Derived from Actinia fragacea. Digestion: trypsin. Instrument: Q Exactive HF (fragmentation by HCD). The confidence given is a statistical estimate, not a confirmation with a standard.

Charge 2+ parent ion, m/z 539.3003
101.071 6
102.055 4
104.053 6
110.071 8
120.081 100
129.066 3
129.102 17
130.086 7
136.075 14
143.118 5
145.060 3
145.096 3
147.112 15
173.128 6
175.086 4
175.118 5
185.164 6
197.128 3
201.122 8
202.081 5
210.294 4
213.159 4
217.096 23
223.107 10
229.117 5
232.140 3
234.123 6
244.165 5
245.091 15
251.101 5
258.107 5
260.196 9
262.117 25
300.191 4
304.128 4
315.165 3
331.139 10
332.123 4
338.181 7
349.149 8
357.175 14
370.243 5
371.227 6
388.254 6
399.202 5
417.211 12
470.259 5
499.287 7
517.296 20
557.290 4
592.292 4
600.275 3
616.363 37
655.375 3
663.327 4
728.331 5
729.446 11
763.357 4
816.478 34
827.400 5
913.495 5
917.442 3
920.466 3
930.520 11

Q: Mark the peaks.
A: 101.07 (imm Q) | 102.06 (imm E) | 120.08 (imm F) | 129.10 (y_1-H2O) | 130.09 (y_1-NH3) | 147.11 (y_1) | 173.13 (internal SL-CO) | 185.16 (internal LV-CO) | 201.12 (internal SL) | 202.08 (internal NS) | 213.16 (internal LV) | 229.12 (internal VE) | 234.12 (a_2) | 245.09 (b_2-NH3) | 258.11 (internal EQ) | 260.20 (y_2) | 262.12 (b_2) | 300.19 (internal SLV) | 315.17 (internal NSL) | 331.14 (b_3-H2O) | 332.12 (b_3-NH3) | 349.15 (b_3) | 357.18 (internal VEQ) | 370.24 (y_3-H2O) | 371.23 (y_3-NH3) | 388.25 (y_3) | 470.26 (internal LVEQ) | 499.29 (y_4-H2O) | 517.30 (y_4) | 616.36 (y_5) | 729.45 (y_6) | 816.48 (y_7) | 930.52 (y_8)

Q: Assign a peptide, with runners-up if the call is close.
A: FNSLVEQIK, probability 0.99